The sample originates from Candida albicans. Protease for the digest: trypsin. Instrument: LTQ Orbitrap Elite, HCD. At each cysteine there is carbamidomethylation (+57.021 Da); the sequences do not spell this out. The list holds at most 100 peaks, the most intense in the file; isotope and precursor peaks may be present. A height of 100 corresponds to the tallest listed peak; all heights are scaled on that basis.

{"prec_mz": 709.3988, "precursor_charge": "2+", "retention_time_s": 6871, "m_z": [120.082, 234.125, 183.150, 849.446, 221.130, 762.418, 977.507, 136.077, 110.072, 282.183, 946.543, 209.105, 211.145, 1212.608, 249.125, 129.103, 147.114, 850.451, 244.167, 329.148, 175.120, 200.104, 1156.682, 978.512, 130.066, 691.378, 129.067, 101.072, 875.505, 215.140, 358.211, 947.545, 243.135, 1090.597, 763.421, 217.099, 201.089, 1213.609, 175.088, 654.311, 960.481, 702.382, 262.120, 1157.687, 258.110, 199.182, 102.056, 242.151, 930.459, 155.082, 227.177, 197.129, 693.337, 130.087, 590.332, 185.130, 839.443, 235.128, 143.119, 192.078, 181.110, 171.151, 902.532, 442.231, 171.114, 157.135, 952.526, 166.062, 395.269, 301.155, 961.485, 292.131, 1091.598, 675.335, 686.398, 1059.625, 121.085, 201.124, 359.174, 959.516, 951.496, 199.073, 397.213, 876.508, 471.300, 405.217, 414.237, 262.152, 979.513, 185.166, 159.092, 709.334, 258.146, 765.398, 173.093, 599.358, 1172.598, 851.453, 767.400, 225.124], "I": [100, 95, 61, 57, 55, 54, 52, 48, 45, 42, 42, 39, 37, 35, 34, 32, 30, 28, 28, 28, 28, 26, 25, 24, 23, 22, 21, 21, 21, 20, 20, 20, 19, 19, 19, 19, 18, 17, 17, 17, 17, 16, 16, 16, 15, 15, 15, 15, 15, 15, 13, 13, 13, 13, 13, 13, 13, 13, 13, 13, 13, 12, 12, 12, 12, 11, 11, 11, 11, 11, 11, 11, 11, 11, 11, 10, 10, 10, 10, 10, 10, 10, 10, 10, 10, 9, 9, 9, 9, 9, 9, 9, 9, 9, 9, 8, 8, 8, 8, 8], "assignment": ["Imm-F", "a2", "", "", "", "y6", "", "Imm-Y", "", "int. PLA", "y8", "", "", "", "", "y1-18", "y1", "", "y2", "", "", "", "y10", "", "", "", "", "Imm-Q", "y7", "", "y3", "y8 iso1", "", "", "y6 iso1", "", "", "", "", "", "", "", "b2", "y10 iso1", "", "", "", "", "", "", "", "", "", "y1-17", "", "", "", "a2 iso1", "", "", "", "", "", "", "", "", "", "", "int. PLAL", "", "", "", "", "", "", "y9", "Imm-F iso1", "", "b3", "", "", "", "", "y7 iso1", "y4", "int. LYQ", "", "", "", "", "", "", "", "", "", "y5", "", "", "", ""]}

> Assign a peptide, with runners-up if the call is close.
NFPLALYQINPK, high
Another precursor seems to contribute: AGAELQSATSAAVSR, 2+, precursor 709.87. Ions: b2 129.067, y1 175.120, b3 200.104, y2 262.152, b4 329.148, b5 442.231, y6 590.332, y7 691.378, y9 849.446, y10 977.507, y11 1090.597